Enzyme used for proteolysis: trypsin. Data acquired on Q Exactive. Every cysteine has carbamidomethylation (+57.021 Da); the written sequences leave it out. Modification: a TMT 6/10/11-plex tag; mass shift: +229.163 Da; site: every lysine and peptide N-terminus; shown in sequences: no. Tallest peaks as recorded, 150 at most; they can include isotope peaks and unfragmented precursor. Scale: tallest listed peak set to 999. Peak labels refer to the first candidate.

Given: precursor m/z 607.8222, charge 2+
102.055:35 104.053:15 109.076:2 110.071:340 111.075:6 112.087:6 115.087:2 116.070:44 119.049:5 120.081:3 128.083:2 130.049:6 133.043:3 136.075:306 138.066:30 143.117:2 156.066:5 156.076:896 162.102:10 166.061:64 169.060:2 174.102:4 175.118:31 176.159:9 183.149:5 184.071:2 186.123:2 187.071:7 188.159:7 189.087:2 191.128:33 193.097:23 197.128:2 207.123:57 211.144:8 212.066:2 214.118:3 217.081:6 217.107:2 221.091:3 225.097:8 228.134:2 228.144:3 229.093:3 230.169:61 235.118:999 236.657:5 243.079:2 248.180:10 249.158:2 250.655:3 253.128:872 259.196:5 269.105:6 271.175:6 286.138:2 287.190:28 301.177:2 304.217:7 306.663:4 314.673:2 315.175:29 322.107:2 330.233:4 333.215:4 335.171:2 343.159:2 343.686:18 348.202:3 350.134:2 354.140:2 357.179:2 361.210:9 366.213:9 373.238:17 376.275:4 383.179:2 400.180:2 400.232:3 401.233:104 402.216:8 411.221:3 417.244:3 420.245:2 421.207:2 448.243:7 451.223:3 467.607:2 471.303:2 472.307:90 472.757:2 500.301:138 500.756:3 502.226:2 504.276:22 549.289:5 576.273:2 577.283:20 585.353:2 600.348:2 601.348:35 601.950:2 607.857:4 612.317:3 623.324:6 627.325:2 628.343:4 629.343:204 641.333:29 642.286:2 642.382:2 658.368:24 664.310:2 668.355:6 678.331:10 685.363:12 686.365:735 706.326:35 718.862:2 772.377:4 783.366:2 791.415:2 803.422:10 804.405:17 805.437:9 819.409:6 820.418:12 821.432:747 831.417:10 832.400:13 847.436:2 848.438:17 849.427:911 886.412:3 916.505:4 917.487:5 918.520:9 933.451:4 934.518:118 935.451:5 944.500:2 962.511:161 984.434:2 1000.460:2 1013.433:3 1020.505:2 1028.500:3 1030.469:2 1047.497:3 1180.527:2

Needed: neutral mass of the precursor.
1213.630 Da, from (m/z − 1.00728) × 2.

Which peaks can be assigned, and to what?
y1: 156.076
y2: 253.128
y3: 366.213
b1: 287.190
b2: 401.233
b3: 500.301
b4: 629.343
b5: 686.365
b6: 849.427
b7: 962.511
y1-18: 138.066
y2-18: 235.118
y3-18: 348.202
b4-17: 612.317
b5-18: 668.355
b6-18: 831.417
b6-17: 832.400
b7-18: 944.500
a1: 259.196
a2: 373.238
a3: 472.307
a4: 601.348
a5: 658.368
a6: 821.432
a7: 934.518
EG-18 internal: 169.060
IP-28 internal: 183.149
NV-28 internal: 186.123
EG internal: 187.071
GY-28 internal: 193.097
IP internal: 211.144
NV internal: 214.118
GY internal: 221.091
VEG internal: 286.138
NVE internal: 343.159
EGY internal: 350.134
NVEG internal: 400.180
imm(E): 102.055
imm(H): 110.071
imm(Y): 136.075
intact tag: 230.169
imm(H) M+1: 111.075

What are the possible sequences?
1. GNVEGYIPH: 99%